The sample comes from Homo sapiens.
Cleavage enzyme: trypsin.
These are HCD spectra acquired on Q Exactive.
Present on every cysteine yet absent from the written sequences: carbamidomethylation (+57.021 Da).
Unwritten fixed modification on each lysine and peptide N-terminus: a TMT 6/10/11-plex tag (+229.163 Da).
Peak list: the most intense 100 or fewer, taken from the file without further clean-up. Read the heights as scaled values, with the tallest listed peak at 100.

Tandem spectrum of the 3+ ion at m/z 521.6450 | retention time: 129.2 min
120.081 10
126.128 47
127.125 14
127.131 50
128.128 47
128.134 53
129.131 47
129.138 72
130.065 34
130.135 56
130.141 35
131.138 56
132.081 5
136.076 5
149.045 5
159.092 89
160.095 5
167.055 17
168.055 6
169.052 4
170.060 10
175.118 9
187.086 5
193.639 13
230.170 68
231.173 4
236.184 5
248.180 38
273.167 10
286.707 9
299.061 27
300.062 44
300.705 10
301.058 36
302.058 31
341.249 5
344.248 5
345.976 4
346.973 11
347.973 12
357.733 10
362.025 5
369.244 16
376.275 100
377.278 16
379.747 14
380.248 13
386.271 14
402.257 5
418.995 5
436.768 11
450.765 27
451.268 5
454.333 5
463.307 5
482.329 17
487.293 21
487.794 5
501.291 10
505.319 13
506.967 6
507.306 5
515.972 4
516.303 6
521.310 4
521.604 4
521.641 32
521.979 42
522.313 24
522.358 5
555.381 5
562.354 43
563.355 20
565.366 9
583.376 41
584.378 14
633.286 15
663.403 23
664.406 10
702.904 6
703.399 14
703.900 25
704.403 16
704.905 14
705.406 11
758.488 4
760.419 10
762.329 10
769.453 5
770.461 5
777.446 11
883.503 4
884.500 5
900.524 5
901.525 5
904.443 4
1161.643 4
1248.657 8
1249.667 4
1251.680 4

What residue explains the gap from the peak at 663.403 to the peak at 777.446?
The residue matching the gap of 114.043 is asparagine (N), residue mass 114.043.

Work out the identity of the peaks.
- y1, 376.28
- immonium W, 159.09
- tag reporter, 129.14
- tag ion, 230.17
- tag reporter, 130.14
- tag reporter, 131.14
- tag reporter, 128.13
- tag reporter, 127.13
- tag reporter, 126.13
- tag reporter, 128.13
- tag reporter, 129.13
- y2, 562.35
- precursor^3 isotope, 521.98
- b3-17, 583.38
- tag reporter, 130.14
- precursor^3, 521.64
- b5^2, 450.77
- precursor^3 2nd isotope, 522.31
- y3, 663.40
- y2 isotope, 563.36
- b2-17, 482.33
- y1 isotope, 377.28
- tag reporter, 127.13
- b3-17 isotope, 584.38
- b1, 386.27
- b1^2, 193.64
- y4, 777.45
- b3^2, 300.71
- b6^2, 501.29
- y3 isotope, 664.41
- y2-17^2, 273.17
- y4-17, 760.42
- precursor-17^3 isotope, 516.30
- b5^2 isotope, 451.27
- b5, 900.52
- b5 isotope, 901.53
- b4-17, 769.45
- immonium W isotope, 160.10
- tag ion isotope, 231.17
- precursor-17^3, 515.97
- b5-17, 883.50

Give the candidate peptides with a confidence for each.
  RITWNTWK | near certain, 99%

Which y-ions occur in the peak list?
y1, y2, y3 and y4.